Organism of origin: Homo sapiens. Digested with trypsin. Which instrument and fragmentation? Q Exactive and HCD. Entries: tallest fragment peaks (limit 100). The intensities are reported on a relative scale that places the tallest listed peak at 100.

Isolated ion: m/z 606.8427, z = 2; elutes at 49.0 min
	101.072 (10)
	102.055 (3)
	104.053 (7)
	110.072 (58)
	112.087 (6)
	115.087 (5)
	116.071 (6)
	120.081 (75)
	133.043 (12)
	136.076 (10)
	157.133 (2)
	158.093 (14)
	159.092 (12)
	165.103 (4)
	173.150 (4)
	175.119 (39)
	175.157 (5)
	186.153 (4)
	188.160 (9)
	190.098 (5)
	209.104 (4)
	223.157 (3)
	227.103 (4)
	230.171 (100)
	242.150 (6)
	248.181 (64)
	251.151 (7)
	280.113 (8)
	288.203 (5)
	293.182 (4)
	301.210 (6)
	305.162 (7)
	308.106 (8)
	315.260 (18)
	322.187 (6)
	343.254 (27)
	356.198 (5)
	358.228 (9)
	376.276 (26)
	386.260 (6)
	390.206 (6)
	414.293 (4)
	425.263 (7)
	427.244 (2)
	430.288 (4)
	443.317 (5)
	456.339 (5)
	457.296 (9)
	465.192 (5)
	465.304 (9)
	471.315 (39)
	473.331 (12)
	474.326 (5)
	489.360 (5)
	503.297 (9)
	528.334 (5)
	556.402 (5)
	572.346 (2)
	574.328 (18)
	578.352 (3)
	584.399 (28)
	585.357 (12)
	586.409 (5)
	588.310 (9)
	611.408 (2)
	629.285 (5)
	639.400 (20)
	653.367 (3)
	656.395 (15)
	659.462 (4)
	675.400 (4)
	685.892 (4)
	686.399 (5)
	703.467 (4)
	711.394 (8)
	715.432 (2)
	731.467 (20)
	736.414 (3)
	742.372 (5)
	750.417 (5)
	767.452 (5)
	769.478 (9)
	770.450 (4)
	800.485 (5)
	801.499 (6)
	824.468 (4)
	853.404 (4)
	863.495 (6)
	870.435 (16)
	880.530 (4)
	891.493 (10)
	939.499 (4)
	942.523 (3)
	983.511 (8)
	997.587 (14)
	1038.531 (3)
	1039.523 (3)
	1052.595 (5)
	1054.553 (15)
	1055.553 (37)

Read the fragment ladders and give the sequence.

For precursor m/z 606.8427 and charge 2+: neutral mass 1211.671 Da.

From the C-terminus, the y series, with water plus one proton (19.018) as its origin:
y1 175.119: +156.101 = R
y2 322.187: +147.068 = F
y4 629.285: +307.098 = a gap (could be C(+57.02) + F, in either order)
y5 742.372: +113.087 = L/I
y6 870.435: +128.063 = Q
What is left from the last y ion to MH+: 342.24 = L/I with the terminal +229.16

Stepping through the b ions from the N-terminus, beginning from a proton (1.007):
b1 343.254: +342.247 = L/I with the terminal +229.16
b2 471.315: +128.061 = Q
b3 584.399: +113.084 = L/I
b4 731.467: +147.068 = F
b5 891.493: +160.026 = C(+57.02)
From the end of the b ladder to the whole peptide (MH+, less water): 303.17 = a gap (could be F + R, in either order)

The peptide assignment is [TMT6plex]-LQLFC[Carbamidomethyl]FR, for which the calculated mass is 1211.669 Da. Telling L from I takes more than these masses.

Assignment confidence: 99%
Peak labels:
175.119 y1
322.187 y2
629.285 y4
742.372 y5
870.435 y6
343.254 b1
471.315 b2
584.399 b3
731.467 b4
891.493 b5
158.093 y1-NH3
305.162 y2-NH3
465.192 y3-NH3
853.404 y6-NH3
315.260 a1
443.317 a2
556.402 a3
703.467 a4
101.072 imm(Q)
112.087 imm(R-NH3)
120.081 imm(F)
133.043 imm(C(cam))
230.171 cleaved tag